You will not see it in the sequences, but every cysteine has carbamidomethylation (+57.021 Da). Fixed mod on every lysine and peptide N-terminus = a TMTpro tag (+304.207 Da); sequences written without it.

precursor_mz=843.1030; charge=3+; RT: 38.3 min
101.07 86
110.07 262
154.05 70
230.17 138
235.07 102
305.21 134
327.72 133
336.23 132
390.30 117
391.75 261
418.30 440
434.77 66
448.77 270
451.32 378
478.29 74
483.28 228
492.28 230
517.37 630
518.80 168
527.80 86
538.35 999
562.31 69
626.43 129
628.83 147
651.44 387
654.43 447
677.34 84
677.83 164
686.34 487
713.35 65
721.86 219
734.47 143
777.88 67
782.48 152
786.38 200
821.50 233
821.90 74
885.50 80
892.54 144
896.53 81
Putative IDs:
#1 LVHQNSASDDAEASM[Oxidation]ISK (0.99)
Modified residues: oxidation on M15 | Formula: C93[13C]14H177N25[15N]4O38S | Calculated monoisotopic mass: 2526.2881 Da | Mass error: -0.4 ppm | Matched intensity: 94% | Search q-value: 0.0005 | Protein match: Cullin-1 (CUL1, Q13616) | Position in protein: 474-491 | Protein's organism: Homo sapiens | Neutral mass: 2526.287 Da
Fragment annotation: 101.07 (imm(Q)), 110.07 (imm(H)), 235.07 (int. SM[Oxidation]), 305.21 (whole tag), 327.72 (b3^2), 390.30 (a1), 391.75 (b4^2), 418.30 (b1), 448.77 (b5^2), 451.32 (y1), 483.28 (b6-H2O^2), 492.28 (b6^2), 517.37 (b2), 518.80 (b7-H2O^2), 527.80 (b7^2), 538.35 (y2), 562.31 (b8-H2O^2), 626.43 (a3), 628.83 (b9^2), 651.44 (y3), 654.43 (b3), 677.34 (b10-H2O^2), 677.83 (b10-NH3^2), 686.34 (b10^2), 713.35 (b11-NH3^2), 721.86 (b11^2), 734.47 (y4-CH4SO), 777.88 (b12-NH3^2), 782.48 (b4), 786.38 (b12^2), 821.50 (y5-CH4SO), 821.90 (b13^2), 885.50 (y5), 892.54 (y6-CH4SO), 896.53 (b5)

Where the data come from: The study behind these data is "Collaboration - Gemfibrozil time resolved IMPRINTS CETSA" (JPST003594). The sample was taken from Homo sapiens. Experimental condition: strain: PC3; fraction: 8. Digestion: trypsin. MS instrument: Q Exactive | fragmentation: HCD.